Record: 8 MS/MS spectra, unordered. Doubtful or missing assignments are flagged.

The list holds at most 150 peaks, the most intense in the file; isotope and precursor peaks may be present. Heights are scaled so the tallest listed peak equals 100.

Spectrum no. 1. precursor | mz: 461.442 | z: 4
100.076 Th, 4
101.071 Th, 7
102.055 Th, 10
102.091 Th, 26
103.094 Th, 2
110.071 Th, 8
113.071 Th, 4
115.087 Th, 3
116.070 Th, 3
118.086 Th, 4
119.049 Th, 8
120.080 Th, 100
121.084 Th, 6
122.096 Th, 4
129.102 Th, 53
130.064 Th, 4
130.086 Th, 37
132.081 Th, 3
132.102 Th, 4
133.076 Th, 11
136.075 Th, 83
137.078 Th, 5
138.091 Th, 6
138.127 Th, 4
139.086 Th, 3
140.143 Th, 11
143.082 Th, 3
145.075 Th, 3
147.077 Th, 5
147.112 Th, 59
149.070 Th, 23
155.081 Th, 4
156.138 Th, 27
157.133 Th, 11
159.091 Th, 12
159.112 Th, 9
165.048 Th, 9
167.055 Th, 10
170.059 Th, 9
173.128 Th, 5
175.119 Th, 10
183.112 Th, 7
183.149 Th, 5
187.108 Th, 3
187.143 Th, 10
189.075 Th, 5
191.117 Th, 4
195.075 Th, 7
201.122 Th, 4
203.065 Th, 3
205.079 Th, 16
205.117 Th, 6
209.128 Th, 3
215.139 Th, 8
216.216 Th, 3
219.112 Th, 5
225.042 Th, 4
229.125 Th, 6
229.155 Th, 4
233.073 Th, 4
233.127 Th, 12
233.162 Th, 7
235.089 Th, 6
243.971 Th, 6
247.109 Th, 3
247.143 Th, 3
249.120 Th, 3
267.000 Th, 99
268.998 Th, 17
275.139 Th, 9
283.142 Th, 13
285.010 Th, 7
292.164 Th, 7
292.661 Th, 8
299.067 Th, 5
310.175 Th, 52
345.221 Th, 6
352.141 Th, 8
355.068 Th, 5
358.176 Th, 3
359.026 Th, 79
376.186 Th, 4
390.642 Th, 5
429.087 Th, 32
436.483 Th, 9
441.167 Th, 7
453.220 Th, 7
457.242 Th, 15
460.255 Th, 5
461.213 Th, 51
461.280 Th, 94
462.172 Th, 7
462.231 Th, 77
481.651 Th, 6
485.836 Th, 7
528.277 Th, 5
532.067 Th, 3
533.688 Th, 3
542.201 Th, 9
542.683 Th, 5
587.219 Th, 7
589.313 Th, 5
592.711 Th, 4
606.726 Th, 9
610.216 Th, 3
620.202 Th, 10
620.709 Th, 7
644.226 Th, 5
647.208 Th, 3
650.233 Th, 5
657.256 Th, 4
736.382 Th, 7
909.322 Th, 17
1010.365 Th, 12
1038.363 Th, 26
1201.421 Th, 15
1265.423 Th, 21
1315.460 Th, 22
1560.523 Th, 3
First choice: NPSEVTQDEYNAFYK and a calcium ion in place of two protons (+37.947 Da), position not fixed by the fragments 0.90
From protein: Hsp90 family chaperone (DASC09_009120, A0AAV5QG49)
Precursor neutral mass: 1841.739 Da
What each peak is: 101.071 is immonium Q, 102.055 is immonium E, 120.080 is immonium F, 121.084 is immonium F M+1, 129.102 is y1-H2O, 130.086 is y1-NH3, 136.075 is immonium Y, 137.078 is immonium Y M+1, 147.077 is y2-NH3²⁺, 147.112 is y1, 195.075 is b2-NH3, 229.125 is y3²⁺, 292.164 is y2-H2O, 310.175 is y2, 457.242 is y3, 528.277 is y4, 909.322 is b8, 1010.365 is a9, 1038.363 is b9, 1201.421 is b10, 1315.460 is b11

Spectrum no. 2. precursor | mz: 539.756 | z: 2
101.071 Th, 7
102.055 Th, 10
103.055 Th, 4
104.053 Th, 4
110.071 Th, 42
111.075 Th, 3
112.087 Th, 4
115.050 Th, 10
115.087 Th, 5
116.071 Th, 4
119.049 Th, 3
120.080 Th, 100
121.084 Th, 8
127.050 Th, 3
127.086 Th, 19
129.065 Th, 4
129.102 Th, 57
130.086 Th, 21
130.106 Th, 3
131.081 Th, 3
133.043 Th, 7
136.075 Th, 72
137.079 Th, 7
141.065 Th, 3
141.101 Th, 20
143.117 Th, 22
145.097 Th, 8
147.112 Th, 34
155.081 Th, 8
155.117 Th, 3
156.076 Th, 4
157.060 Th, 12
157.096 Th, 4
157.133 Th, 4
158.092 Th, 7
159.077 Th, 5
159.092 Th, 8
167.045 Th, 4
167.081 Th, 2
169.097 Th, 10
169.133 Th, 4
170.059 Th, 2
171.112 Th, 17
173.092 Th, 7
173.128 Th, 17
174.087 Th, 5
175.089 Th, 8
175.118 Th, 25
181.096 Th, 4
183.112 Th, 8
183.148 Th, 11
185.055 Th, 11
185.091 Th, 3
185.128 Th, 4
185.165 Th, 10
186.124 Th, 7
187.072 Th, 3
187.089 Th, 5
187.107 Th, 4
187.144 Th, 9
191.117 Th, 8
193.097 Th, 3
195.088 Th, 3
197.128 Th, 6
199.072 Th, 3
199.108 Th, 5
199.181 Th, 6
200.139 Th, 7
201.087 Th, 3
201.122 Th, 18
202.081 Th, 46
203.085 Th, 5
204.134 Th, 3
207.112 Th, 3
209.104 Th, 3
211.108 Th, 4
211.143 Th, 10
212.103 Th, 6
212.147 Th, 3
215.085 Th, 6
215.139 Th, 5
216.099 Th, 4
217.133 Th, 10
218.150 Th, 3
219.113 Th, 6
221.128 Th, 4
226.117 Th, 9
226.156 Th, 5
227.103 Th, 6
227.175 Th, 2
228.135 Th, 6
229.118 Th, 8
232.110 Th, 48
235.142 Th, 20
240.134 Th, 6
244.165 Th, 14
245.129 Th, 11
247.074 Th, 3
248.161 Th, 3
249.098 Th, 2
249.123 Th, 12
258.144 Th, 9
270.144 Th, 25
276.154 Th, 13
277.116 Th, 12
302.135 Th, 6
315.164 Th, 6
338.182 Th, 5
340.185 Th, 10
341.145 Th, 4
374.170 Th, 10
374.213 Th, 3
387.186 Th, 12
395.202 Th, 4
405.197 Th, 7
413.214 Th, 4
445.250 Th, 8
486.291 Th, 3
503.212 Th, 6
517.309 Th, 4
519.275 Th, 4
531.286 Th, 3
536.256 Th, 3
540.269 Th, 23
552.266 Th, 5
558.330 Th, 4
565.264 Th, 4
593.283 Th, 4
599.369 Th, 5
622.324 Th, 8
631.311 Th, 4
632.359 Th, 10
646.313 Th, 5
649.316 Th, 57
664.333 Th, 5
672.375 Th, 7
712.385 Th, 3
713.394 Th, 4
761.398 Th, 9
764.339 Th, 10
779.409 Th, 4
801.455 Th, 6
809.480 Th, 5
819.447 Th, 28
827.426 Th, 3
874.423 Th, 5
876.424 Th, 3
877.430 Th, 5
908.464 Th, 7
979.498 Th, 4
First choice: not identified
Precursor neutral mass: 1077.497 Da

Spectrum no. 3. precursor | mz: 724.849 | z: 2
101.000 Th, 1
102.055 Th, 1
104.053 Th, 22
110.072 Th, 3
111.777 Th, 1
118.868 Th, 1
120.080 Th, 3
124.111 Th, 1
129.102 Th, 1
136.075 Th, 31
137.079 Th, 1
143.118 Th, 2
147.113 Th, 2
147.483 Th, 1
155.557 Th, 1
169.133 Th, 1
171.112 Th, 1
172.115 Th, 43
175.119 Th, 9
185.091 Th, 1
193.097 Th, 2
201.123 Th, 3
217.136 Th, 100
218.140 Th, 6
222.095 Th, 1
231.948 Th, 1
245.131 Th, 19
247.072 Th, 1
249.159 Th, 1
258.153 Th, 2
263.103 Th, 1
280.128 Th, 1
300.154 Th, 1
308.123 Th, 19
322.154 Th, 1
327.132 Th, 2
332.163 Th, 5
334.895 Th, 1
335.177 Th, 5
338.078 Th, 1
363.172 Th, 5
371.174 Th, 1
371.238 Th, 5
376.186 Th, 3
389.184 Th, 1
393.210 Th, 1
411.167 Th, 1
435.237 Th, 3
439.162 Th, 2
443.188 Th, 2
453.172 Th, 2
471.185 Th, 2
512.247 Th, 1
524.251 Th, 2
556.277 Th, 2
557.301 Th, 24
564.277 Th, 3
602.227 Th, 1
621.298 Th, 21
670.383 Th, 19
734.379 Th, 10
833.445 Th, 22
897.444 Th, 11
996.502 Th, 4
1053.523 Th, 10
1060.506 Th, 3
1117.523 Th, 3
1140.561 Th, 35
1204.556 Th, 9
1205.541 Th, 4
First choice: MISGYYLGE(me)VM(ox)R 0.65; something unlisted 0.35
Precursor neutral mass: 1447.683 Da
What each peak is: 104.053 is immonium M, 136.075 is immonium Y, 137.079 is immonium Y M+1, 143.118 is internal-LG-CO, 171.112 is internal-LG, 175.119 is y1, 201.123 is internal-IS, 217.136 is a2, 218.140 is a2 M+1, 245.131 is b2, 258.153 is y2-CH4SO, 300.154 is internal-GE(me)V, 308.123 is internal-SGY, 322.154 is y2, 327.132 is internal-YY, 332.163 is b3, 371.174 is b4-H2O, 389.184 is b4, 471.185 is internal-SGYY, 557.301 is y5-CH4SO, 564.277 is y4, 621.298 is y5, 670.383 is y6-CH4SO, 734.379 is y6, 833.445 is y7-CH4SO, 897.444 is y7, 996.502 is y8-CH4SO, 1053.523 is y9-CH4SO, 1060.506 is y8, 1117.523 is y9, 1140.561 is y10-CH4SO, 1204.556 is y10

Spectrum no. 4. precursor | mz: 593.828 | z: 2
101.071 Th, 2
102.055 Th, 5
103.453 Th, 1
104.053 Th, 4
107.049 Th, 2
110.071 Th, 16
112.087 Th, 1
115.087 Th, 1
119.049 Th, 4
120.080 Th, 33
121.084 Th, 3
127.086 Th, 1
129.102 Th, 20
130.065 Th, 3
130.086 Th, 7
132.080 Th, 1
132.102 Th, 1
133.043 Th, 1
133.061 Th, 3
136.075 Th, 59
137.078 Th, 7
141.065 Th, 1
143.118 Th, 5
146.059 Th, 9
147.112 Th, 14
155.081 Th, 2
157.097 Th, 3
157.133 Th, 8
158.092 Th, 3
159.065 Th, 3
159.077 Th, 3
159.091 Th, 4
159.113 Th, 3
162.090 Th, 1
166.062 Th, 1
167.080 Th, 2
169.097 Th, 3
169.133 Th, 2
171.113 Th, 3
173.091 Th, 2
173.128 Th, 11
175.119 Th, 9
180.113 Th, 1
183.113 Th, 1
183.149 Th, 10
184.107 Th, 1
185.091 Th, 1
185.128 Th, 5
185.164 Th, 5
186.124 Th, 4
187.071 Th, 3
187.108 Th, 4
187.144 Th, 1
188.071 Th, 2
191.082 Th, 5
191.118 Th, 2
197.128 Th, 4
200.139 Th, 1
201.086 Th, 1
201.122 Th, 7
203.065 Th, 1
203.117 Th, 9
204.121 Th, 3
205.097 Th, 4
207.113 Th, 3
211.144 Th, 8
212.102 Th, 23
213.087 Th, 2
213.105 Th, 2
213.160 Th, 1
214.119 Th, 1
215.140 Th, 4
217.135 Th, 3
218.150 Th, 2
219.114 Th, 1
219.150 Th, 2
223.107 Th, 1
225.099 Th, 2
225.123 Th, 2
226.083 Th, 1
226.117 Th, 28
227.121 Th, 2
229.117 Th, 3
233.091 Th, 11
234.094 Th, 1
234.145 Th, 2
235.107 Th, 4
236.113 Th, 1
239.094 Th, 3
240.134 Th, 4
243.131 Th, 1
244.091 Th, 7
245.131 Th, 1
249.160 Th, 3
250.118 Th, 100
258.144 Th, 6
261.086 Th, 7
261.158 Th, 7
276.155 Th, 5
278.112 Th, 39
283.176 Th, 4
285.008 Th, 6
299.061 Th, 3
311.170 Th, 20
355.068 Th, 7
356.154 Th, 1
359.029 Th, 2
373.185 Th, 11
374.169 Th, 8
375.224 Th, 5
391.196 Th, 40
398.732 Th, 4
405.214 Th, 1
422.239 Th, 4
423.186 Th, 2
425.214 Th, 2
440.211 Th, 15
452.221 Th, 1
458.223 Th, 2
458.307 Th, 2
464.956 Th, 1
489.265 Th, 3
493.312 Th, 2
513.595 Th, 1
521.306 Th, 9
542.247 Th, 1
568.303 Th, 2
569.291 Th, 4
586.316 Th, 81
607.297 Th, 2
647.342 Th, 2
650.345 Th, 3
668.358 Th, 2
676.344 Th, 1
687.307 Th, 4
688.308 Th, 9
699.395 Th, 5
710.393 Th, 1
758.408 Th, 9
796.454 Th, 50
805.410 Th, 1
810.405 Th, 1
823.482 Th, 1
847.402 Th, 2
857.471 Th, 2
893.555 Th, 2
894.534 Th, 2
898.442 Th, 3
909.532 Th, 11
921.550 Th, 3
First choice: NYLPLPNVEK 0.99
Matched intensity: 61%
From protein: mRNA stability protein (DASC09_041800, A0AAV5QQP0)
Precursor neutral mass: 1185.641 Da
Cleavage: one end was not made by the enzyme
What each peak is: 102.055 is immonium E, 129.102 is y1-H2O, 130.086 is y1-NH3, 136.075 is immonium Y, 137.078 is immonium Y M+1, 147.112 is y1, 183.149 is internal-LP-CO, 184.107 is internal-PN-CO, 186.124 is internal-NV-CO, 201.122 is internal-VE-CO, 211.144 is internal-LP, 212.102 is internal-PN, 213.105 is internal-PN M+1, 214.119 is internal-NV, 229.117 is internal-VE, 250.118 is a2, 258.144 is y2-H2O, 261.086 is b2-NH3, 276.155 is y2, 278.112 is b2, 311.170 is internal-PNV, 373.185 is b3-H2O, 374.169 is b3-NH3, 375.224 is y3, 391.196 is b3, 398.732 is y7²⁺, 422.239 is internal-PLPN, 440.211 is internal-PNVE, 489.265 is y4, 521.306 is internal-PLPNV, 568.303 is y5-H2O, 569.291 is y5-NH3, 586.316 is y5, 650.345 is internal-PLPNVE, 699.395 is y6, 796.454 is y7, 909.532 is y8

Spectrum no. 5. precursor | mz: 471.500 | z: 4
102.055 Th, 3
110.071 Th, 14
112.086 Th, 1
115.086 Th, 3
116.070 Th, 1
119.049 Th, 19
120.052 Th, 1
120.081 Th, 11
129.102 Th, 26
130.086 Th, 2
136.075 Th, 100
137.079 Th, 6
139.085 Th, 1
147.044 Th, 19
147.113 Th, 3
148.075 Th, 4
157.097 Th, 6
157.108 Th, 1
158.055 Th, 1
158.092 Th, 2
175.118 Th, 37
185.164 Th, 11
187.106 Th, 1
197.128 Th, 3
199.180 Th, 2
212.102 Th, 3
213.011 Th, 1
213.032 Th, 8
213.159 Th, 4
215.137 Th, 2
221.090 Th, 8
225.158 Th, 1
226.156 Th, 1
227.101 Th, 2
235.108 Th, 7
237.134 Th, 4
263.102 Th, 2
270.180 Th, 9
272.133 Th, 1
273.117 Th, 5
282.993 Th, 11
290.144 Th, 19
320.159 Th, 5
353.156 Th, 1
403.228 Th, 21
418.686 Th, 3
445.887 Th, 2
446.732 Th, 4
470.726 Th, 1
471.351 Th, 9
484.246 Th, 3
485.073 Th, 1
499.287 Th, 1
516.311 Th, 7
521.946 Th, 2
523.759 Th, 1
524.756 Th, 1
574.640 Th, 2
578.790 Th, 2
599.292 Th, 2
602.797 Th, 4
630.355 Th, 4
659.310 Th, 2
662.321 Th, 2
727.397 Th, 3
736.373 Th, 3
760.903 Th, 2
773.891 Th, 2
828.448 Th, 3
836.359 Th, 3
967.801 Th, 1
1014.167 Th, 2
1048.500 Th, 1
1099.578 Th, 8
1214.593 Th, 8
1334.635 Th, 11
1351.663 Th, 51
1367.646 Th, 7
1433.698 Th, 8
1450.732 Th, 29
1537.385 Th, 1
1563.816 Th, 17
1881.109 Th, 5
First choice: YGVIVHDRN(deam)TPNLIDR 0.98
Matched intensity: 74%
From protein: Mannose-1-phosphate guanyltransferase (DASC09_063360, A0AAV5QVR3)
Precursor neutral mass: 1881.971 Da
What each peak is: 110.071 is immonium H, 112.086 is immonium R-NH3, 129.102 is internal-GV-CO, 136.075 is immonium Y, 137.079 is immonium Y M+1, 157.097 is internal-GV, 157.108 is y1-H2O, 158.092 is y1-NH3, 175.118 is y1, 185.164 is internal-VI-CO, 212.102 is internal-PN, 213.159 is internal-VI, 221.090 is b2, 237.134 is internal-VH, 270.180 is internal-GVI, 272.133 is y2-H2O, 273.117 is y2-NH3, 290.144 is y2, 320.159 is b3, 403.228 is y3, 484.246 is y12³⁺, 499.287 is y4-NH3, 516.311 is y4, 521.946 is y13³⁺, 578.790 is b10²⁺, 599.292 is y10-NH3²⁺, 630.355 is y5, 727.397 is y6, 773.891 is y13-NH3²⁺, 828.448 is y7, 1099.578 is y9, 1214.593 is y10, 1334.635 is y11-NH3, 1351.663 is y11, 1367.646 is b12, 1433.698 is y12-NH3, 1450.732 is y12, 1563.816 is y13

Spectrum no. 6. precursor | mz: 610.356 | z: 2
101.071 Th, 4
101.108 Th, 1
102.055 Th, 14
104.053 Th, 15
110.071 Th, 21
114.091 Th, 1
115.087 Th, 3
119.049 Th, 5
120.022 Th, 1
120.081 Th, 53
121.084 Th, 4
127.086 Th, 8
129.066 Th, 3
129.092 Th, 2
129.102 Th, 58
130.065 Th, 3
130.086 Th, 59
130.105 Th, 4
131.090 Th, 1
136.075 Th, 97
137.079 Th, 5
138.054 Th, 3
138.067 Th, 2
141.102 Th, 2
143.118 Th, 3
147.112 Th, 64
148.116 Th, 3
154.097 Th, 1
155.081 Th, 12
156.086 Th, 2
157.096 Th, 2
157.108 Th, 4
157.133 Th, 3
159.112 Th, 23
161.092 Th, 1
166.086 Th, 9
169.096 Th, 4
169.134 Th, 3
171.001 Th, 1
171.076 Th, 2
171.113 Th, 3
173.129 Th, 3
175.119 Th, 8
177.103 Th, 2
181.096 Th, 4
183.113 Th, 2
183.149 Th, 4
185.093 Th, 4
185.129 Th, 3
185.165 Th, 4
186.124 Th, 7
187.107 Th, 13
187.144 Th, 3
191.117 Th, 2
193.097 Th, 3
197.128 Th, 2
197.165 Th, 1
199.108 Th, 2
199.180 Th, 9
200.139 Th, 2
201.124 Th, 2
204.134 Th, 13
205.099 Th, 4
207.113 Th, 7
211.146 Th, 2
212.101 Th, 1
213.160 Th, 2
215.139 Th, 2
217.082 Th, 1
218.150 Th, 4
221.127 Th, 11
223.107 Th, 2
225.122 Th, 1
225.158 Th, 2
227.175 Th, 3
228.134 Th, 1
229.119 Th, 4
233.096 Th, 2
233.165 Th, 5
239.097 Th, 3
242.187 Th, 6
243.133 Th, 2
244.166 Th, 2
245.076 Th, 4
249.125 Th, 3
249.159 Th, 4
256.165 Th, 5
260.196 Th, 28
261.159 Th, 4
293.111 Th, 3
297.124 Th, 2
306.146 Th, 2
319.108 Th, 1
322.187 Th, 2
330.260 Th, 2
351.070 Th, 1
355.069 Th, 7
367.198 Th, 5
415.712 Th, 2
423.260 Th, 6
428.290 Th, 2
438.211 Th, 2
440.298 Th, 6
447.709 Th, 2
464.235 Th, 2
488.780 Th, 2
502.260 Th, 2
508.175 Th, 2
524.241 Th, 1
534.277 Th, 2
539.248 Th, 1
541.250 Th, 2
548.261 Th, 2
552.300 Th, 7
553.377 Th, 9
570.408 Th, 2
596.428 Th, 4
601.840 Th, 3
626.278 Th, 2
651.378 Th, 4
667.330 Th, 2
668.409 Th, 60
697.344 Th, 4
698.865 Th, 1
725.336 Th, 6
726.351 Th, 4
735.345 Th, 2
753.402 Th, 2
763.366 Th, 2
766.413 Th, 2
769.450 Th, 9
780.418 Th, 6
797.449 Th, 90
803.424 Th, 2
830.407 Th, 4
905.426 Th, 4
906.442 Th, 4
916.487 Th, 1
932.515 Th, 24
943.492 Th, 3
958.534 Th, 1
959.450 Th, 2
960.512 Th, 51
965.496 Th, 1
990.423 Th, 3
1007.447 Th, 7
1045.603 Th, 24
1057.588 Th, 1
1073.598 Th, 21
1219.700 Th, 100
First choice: no peptide assigned
Precursor neutral mass: 1218.697 Da

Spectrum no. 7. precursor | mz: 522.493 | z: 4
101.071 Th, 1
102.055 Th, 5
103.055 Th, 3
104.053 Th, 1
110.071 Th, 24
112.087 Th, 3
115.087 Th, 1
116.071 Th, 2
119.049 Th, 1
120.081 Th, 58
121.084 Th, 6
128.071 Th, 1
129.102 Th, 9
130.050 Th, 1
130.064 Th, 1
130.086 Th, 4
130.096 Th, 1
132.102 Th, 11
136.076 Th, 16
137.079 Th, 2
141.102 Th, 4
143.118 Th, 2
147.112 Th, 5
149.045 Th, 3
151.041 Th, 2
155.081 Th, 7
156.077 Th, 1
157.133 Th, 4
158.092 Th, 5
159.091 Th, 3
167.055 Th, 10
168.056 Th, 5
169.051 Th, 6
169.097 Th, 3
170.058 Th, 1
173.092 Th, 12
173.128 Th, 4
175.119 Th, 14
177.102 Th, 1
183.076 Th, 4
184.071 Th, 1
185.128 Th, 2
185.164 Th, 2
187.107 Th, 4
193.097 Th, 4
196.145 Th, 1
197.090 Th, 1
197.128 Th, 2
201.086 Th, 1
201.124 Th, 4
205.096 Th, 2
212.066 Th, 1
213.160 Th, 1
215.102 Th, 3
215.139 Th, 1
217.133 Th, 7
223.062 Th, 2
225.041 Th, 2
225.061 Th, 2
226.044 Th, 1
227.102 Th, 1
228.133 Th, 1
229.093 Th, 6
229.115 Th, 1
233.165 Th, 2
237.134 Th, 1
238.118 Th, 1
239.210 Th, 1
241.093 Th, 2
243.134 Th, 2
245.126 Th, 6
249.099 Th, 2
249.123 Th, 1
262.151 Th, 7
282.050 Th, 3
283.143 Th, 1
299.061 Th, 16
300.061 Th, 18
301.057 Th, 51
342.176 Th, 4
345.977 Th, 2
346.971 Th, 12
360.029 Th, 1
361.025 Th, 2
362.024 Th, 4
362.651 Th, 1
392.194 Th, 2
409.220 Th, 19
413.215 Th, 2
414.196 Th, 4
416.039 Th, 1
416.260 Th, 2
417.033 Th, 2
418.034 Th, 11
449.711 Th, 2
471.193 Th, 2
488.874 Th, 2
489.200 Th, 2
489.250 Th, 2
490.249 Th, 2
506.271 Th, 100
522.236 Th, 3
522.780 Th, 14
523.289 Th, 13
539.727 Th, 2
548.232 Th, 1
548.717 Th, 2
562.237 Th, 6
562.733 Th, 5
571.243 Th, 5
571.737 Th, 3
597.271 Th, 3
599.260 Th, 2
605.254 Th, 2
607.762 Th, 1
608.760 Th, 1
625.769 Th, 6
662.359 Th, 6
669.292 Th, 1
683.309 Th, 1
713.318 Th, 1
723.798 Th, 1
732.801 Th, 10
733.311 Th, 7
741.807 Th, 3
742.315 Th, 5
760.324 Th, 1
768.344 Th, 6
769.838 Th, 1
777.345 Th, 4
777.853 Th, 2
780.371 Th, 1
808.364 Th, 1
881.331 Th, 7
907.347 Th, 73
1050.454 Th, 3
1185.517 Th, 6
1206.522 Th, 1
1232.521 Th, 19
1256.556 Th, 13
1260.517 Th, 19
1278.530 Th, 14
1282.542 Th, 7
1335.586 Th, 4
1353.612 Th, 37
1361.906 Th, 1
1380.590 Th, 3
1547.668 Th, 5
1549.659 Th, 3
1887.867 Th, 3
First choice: EAPASIYELEHFGVPFSR plus a calcium ion in place of two protons (+37.947 Da), site not determined 0.40; something unlisted 0.60
Precursor neutral mass: 2085.943 Da
What each peak is: 102.055 is a1, 110.071 is immonium H, 112.087 is immonium R-NH3, 120.081 is immonium F, 121.084 is immonium F M+1, 136.076 is immonium Y, 137.079 is immonium Y M+1, 141.102 is internal-AP-CO, 158.092 is y1-NH3, 169.097 is internal-AP, 173.092 is a2, 173.128 is internal-SI-CO, 175.119 is y1, 177.102 is internal-FG-CO, 183.076 is b2-H2O, 197.128 is internal-VP, 201.086 is b2, 201.124 is internal-SI, 205.096 is internal-FG, 215.139 is internal-LE-CO, 243.134 is internal-LE, 245.126 is y2-NH3, 262.151 is y2, 392.194 is y3-NH3, 409.220 is y3, 506.271 is y4, 597.271 is y15³⁺, 662.359 is y6, 732.801 is b13-H2O²⁺, 741.807 is b13²⁺, 742.315 is b13²⁺ M+1, 881.331 is b8-H2O, 1260.517 is b11-H2O, 1278.530 is b11

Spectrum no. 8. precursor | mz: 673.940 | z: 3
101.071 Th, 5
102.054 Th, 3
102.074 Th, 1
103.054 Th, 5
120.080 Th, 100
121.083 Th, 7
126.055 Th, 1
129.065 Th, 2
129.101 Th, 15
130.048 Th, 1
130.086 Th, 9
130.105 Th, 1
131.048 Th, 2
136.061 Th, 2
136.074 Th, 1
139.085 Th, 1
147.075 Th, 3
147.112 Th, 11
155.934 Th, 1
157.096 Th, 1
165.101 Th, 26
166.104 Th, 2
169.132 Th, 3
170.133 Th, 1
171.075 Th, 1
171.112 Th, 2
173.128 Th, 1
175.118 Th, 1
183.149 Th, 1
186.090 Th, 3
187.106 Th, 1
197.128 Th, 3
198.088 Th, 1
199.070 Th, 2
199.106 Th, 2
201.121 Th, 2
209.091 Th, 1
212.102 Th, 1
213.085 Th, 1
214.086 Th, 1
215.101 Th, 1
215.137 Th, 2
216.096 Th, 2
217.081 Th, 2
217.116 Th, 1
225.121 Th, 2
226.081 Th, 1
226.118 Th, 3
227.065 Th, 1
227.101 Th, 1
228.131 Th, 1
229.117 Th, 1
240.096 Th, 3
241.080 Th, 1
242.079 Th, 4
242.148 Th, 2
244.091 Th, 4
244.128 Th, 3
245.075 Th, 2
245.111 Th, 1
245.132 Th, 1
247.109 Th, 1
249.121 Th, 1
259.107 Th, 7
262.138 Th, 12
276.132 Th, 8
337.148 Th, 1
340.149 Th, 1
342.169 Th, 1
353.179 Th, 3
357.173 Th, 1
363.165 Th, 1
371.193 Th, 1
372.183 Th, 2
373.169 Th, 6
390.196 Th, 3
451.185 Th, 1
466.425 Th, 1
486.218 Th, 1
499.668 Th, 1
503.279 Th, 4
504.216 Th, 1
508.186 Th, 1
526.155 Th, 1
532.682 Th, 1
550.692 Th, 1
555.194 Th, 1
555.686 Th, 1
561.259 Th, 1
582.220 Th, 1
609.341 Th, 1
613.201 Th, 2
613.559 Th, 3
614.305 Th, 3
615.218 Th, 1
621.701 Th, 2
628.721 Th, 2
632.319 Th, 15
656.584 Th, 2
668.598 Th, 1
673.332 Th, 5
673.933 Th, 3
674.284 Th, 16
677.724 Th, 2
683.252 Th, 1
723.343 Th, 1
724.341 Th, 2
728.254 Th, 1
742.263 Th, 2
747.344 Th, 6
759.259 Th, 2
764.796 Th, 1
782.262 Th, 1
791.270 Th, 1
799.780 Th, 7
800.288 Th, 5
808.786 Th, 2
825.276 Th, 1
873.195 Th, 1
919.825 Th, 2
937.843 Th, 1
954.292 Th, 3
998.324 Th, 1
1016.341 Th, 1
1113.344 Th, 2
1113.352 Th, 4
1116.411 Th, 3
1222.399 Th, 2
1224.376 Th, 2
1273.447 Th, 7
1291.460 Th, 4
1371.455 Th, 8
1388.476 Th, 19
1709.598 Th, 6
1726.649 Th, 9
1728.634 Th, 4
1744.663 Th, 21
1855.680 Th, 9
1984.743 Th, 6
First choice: FQSEEQQQTEDELQDK, carrying a calcium ion in place of two protons (+37.947 Da) at an undetermined site 0.90
From protein: Beta-casein (CSN2, P02666)
Precursor neutral mass: 2018.798 Da
What each peak is: 101.071 is immonium Q, 102.054 is immonium E, 102.074 is immonium Q M+1, 120.080 is immonium F, 121.083 is immonium F M+1, 129.101 is y1-H2O, 130.086 is y1-NH3, 130.105 is y1-H2O M+1, 147.112 is y1, 199.070 is internal-SE-H2O, 216.096 is internal-QS, 217.081 is internal-SE, 227.065 is internal-ED-H2O, 242.148 is internal-LQ, 244.091 is internal-QD, 244.128 is y2-H2O, 245.075 is internal-ED, 245.111 is y2-NH3, 245.132 is y2-H2O M+1, 259.107 is b2-NH3, 262.138 is y2, 276.132 is b2, 357.173 is internal-LQD, 363.165 is b3, 372.183 is y3-H2O, 373.169 is y3-NH3, 390.196 is y3, 486.218 is internal-DELQ, 503.279 is y4, 614.305 is y5-H2O, 632.319 is y5, 673.933 is p³⁺, 747.344 is y6, 764.796 is y12²⁺, 1273.447 is b10, 1371.455 is b11-NH3, 1388.476 is b11, 1726.649 is y14-H2O, 1744.663 is y14, 1855.680 is b15-H2O

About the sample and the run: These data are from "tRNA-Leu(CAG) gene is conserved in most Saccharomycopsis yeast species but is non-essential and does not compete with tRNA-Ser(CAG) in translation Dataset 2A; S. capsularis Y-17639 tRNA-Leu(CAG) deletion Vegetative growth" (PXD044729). Sample from Saccharomycopsis capsularis. The study asks whether the conserved tRNA-Leu(CAG) gene in Saccharomycopsis yeasts, which translate CUG as serine, contributes to leucine translation at CUG codons. This dataset covers proteomics of an S. capsularis strain with the single tRNA-Leu(CAG) gene deleted, grown vegetatively, to check the amino acid identity at CUG sites. The proteins had been digested by trypsin. Instrument for these spectra: Q Exactive. Peaks come from MaxQuant's processed lists, in which most multiply charged fragments are given as 1+.